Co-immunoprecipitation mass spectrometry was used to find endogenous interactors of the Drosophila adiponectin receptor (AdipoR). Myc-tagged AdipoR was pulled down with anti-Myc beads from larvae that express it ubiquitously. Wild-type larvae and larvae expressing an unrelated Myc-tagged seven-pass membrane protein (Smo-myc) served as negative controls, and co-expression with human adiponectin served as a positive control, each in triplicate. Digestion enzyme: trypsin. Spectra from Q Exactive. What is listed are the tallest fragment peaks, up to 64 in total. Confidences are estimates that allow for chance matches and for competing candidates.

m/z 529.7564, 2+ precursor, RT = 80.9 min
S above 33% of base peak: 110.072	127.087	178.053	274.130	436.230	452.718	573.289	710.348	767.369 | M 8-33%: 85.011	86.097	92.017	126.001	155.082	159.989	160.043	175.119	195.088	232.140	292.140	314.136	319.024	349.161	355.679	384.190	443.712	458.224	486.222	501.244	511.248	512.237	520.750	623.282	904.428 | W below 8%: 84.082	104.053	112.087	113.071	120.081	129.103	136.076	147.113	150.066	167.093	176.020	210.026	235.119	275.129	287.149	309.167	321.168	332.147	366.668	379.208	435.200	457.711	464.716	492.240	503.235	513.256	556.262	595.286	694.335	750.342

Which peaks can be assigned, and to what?
y1 +R 175.119
y2 +G 232.140
y3 +F 379.208
y4 +G 436.230
y5 +H 573.289
y5^2 287.149
y6 +H 710.348
y6^2 355.679
y7 +G 767.369
y7^2 384.190
y8 +H 904.428
y8^2 452.718
y9^2 +P 501.244
b2 +GP 155.082
b3 +H 292.140
b4 +G 349.161
b5 +H 486.222
b6 +H 623.282
y5-NH3 556.262
y7-NH3 750.342
b3-H2O 274.130
a2 127.087
a4 321.168
a5 458.224
a6 595.286
parent-H2O^2 520.750
int HG-CO 167.093
int HG 195.088
int PH 235.119
int HGH 332.147
H immonium 110.072
R-NH3 immonium 112.087
F immonium 120.081

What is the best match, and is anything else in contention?
GPHGHHGFGR, 99%

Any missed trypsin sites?
There are none.

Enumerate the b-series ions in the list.
b2, b3, b4, b5 and b6.

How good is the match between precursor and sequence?
From the calculated m/z, 529.7550, an error of +2.6 ppm follows.

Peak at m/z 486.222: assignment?
The peak at m/z 486.222 is b5: the first 5 residues (GPHGH), charge 1+.